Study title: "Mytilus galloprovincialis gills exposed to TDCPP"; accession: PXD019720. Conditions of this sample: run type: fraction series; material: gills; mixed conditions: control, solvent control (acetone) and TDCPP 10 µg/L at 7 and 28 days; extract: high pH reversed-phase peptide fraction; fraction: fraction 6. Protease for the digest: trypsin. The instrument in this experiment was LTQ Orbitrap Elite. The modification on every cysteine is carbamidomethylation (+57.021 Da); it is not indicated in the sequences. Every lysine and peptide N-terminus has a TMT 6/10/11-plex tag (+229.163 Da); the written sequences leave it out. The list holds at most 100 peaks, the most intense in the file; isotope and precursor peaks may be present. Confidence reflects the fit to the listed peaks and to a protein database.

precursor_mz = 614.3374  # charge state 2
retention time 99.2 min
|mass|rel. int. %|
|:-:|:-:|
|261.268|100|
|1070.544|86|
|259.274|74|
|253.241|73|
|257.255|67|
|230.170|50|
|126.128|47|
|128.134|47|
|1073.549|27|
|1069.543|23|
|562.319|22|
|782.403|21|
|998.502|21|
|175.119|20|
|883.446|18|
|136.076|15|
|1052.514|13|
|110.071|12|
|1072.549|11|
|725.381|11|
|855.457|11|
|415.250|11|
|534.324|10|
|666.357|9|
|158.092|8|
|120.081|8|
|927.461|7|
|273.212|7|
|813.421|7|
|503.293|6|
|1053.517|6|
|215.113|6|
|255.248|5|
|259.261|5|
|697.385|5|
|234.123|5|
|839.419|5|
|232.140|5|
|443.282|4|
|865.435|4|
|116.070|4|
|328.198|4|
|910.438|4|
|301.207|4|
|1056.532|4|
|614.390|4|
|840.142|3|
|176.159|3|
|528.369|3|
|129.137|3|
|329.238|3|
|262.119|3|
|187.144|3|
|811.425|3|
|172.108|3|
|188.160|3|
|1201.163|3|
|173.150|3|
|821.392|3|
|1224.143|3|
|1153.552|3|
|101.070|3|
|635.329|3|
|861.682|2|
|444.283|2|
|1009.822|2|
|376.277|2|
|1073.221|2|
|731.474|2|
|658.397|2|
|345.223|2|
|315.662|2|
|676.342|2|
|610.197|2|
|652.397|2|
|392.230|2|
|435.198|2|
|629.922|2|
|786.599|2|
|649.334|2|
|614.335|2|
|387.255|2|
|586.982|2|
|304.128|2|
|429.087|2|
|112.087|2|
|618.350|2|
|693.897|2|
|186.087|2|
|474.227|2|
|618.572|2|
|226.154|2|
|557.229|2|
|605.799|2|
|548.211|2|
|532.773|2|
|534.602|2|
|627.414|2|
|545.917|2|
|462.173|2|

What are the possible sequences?
ANFYGTIGR (very high, 99%)

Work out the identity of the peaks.
112.087 = imm(R-NH3); 120.081 = imm(F); 126.128 = reporter ion; 128.134 = reporter ion; 129.137 = reporter ion; 136.076 = imm(Y); 158.092 = y1-NH3; 175.119 = y1; 215.113 = y2-NH3; 230.170 = whole tag; 232.140 = y2; 273.212 = a1; 301.207 = b1; 328.198 = y3-NH3; 345.223 = y3; 387.255 = a2; 415.250 = b2; 503.293 = y5; 534.324 = a3; 562.319 = b3; 614.335 = precursor++; 649.334 = y6-NH3; 666.357 = y6; 697.385 = a4; 725.381 = b4; 782.403 = b5; 813.421 = y7; 855.457 = a6; 865.435 = b6-H2O; 883.446 = b6; 910.438 = y8-NH3; 927.461 = y8

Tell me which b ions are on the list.
b1, b2, b3, b4, b5 and b6.

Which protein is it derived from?
Anoctamin (MGAL_10B083711, A0A8B6EG45), residues 268 to 276.

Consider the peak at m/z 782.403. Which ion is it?
The peak at m/z 782.403 is the ion b5, which here means the first 5 residues (ANFYG), charge 1+.